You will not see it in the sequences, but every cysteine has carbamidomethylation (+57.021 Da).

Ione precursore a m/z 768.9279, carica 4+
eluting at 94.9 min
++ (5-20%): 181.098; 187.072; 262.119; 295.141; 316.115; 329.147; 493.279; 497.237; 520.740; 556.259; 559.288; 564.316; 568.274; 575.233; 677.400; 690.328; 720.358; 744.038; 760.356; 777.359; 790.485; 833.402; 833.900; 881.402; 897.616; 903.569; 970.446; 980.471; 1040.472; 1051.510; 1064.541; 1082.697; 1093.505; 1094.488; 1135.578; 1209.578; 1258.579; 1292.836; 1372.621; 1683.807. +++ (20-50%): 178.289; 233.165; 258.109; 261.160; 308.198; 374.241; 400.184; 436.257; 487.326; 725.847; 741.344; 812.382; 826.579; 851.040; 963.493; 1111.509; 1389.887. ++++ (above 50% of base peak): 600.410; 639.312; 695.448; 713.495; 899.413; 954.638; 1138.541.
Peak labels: [(374.24, "y3 +NLK"), (487.33, "y4 +L"), (600.41, "y5 +L"), (713.50, "y6 +I"), (826.58, "y7 +L"), (897.62, "y8 +A"), (954.64, "y9 +G"), (1082.70, "y10 +Q"), (1292.84, "y12 +PL"), (1389.89, "y13 +P"), (695.45, "y13^2"), (851.04, "y16^2 +PTL"), (261.16, "b2 +IF"), (1040.47, "b10"), (1111.51, "b11 +A"), (1258.58, "b12 +F"), (1372.62, "b13 +N"), (1683.81, "b16 +PTL"), (1093.51, "b11-18"), (1094.49, "b11-17"), (233.17, "a2"), (262.12, "FN internal"), (308.20, "LPP internal"), (436.26, "PPLQ internal"), (493.28, "PPLQG internal"), (564.32, "PPLQGA internal")]
Putative IDs:
  IFSGSYAENAAFNPTLPPLQGALILLNLK: 99%
Modifications: none
Chemical formula: C144H226N34O40
Calculated mass: 3071.6696 Da
Error: +4.2 ppm
Cleavages seen: 15 of 28
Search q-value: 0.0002
Source protein: Cytidine deaminase (cdd, Q8X648)
Position in protein: 222-250
Organism: Escherichia coli
Residues the ladder does not order: I1-F2, S3-A10, P14-L16, P18-L19, N27-K29

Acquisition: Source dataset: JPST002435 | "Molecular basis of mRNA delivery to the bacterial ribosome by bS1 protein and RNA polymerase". Organism: Escherichia coli. Sample details: fraction: peptide SEC fraction 6. Peptides were generated by digestion with trypsin. Instrument used: Orbitrap Fusion Lumos. Fragmentation used: HCD.